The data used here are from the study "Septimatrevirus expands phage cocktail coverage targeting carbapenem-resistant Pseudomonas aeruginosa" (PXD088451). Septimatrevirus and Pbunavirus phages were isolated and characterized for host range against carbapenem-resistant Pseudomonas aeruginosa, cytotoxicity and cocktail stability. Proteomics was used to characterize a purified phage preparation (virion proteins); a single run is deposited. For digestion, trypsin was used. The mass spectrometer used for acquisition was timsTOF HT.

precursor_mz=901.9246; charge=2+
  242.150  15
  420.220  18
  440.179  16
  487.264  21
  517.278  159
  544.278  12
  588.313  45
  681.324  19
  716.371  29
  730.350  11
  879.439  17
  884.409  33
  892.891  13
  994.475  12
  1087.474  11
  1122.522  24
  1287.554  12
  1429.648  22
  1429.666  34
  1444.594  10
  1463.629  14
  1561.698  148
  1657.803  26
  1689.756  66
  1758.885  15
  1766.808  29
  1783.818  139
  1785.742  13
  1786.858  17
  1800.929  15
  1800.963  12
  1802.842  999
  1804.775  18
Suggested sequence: IQVGN(-nh3)ADQDYQAPSWK (0.70)
Ions assigned: 242.150 -> b2+; 420.220 -> y3+; 517.278 -> y4+; 588.313 -> y5+; 681.324 -> b7+; 716.371 -> y6+; 879.439 -> y7+; 994.475 -> y8+; 1087.474 -> b10+; 1122.522 -> y9+; 1444.594 -> y13-H2O+; 1561.698 -> y14+; 1689.756 -> y15+; 1802.842 -> prec+